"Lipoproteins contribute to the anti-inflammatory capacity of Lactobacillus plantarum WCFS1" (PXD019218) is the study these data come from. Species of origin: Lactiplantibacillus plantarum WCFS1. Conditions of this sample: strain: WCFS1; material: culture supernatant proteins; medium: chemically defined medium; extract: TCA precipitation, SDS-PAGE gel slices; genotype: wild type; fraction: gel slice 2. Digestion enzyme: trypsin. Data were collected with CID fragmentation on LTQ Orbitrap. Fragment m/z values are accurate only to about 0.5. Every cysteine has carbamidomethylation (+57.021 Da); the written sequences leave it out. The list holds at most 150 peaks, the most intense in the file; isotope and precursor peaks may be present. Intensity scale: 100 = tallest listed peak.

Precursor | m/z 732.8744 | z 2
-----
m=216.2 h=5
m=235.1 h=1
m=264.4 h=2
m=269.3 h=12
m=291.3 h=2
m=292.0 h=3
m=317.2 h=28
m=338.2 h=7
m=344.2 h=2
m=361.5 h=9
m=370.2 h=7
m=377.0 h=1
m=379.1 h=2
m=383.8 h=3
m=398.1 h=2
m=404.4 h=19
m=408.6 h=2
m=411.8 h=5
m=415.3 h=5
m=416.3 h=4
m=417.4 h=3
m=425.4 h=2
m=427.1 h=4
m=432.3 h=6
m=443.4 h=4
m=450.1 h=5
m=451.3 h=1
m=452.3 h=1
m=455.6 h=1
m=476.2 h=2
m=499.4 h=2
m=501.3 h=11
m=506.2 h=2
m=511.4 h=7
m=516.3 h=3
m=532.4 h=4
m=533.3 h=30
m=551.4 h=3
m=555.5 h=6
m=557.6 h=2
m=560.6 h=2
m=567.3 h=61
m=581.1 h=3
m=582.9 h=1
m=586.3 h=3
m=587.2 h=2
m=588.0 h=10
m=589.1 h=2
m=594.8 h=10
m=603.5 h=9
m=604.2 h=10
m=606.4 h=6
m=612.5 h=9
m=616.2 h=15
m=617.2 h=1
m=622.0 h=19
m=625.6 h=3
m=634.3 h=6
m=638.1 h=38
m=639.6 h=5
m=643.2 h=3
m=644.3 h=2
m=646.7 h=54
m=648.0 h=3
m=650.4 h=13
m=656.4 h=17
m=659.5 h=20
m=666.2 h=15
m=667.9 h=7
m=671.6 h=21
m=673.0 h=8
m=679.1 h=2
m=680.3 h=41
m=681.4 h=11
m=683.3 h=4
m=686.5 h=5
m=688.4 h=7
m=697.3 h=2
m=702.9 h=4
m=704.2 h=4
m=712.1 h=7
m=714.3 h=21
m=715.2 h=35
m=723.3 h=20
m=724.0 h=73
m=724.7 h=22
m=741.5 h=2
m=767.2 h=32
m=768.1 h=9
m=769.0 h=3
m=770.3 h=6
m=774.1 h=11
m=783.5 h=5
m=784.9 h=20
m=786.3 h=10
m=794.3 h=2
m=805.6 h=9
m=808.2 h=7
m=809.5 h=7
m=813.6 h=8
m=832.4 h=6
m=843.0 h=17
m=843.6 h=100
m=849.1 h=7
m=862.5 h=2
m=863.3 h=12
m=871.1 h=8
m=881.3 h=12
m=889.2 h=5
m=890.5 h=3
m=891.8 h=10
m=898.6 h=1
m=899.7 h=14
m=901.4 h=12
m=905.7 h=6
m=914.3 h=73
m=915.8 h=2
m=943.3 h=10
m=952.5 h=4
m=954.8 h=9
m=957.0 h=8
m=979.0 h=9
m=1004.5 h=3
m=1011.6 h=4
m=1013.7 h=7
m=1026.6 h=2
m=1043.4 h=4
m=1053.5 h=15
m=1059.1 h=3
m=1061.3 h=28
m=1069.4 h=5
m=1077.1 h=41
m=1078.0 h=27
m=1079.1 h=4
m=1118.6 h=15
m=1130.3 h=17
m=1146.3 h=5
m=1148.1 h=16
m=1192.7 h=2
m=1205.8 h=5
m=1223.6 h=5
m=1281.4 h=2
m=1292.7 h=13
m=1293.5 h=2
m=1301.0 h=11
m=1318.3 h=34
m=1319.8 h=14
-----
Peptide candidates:
* TASQYAYLYSGIK - 99%
Formula: C68H101N15O21
Monoisotopic mass: 1463.7296 Da
Mass error: +3.1 ppm
Matched intensity: 46%
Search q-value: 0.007
Observed mass: 1463.734 Da
Order not fixed by the main ion series: T1-A2, G11-I12
Peak assignments:
m/z 843.6: y7
m/z 724.0: precursor-H2O 2+
m/z 914.3: y8
m/z 567.3: y5
m/z 646.7: y11 2+
m/z 680.3: y6
m/z 1077.1: y9
m/z 1318.3: b12
m/z 767.2: b7-H2O
m/z 533.3: b5-H2O
m/z 317.2: y3
m/z 1061.3: b9
m/z 1078.0: y9 M+1
m/z 622.0: b6
m/z 1130.3: b10-H2O
m/z 1292.7: y11
m/z 881.3: b8-NH3
m/z 681.4: y6 M+1
m/z 604.2: b6-H2O
m/z 768.1: b7-H2O M+1
m/z 603.5: y10 2+
m/z 370.2: b4-H2O
m/z 1043.4: b9-H2O